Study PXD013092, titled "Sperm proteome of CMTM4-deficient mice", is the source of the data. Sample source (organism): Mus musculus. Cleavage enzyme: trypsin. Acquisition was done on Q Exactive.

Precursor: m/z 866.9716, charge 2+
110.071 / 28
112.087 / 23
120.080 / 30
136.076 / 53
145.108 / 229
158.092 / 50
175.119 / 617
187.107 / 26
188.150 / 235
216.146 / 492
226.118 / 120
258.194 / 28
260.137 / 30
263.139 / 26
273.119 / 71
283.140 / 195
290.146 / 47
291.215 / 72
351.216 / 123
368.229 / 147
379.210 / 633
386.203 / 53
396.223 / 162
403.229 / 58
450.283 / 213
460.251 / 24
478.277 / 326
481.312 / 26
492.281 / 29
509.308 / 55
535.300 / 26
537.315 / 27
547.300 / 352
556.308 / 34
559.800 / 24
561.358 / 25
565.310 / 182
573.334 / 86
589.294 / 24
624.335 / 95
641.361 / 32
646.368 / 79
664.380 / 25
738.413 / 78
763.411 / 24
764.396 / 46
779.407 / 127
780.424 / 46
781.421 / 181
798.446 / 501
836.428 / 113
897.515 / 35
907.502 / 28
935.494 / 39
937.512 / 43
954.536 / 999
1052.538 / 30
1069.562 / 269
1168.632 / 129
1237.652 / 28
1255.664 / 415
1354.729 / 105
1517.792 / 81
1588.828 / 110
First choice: [+144.1021]-AYVSVDGVPQGILDR
Posterior probability: 99%
Modifications: an iTRAQ 4-plex tag on the N-terminus
Molecular formula: C74[13C]3H125N20[15N]O24
Precursor error: +0.5 ppm
Intensity explained: 90%
Cleavages seen: 12 of 14
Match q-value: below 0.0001
Observed mass: 1731.929 Da
Order taken from the database: P9-Q10, G11-I12
Marked peaks:
112.09 Imm-R-NH3
136.08 Imm-Y
145.11 whole tag
158.09 y(1)-NH3
175.12 y(1)
187.11 int(VS)
188.15 a(1)
216.15 b(1)
226.12 int(PQ)
263.14 int(YV)
273.12 y(2)-NH3
283.14 int(PQG)
290.15 y(2)
351.22 a(2)
379.21 b(2)
386.20 y(3)-NH3
396.22 int(PQGI)
403.23 y(3)
450.28 a(3)
478.28 b(3)
509.31 int(PQGIL)
537.32 a(4)
547.30 b(4)-H2O
556.31 y(5)-NH3
565.31 b(4)
573.33 y(5)
624.34 int(PQGILD)
646.37 b(5)-H2O
664.38 b(5)
779.41 b(6)
781.42 y(7)-NH3
798.45 y(7)
836.43 b(7)
897.52 y(8)
907.50 a(8)
935.49 b(8)
937.51 y(9)-NH3
954.54 y(9)
1052.54 y(10)-NH3
1069.56 y(10)
1168.63 y(11)
1237.65 y(12)-H2O
1255.66 y(12)
1354.73 y(13)
1517.79 y(14)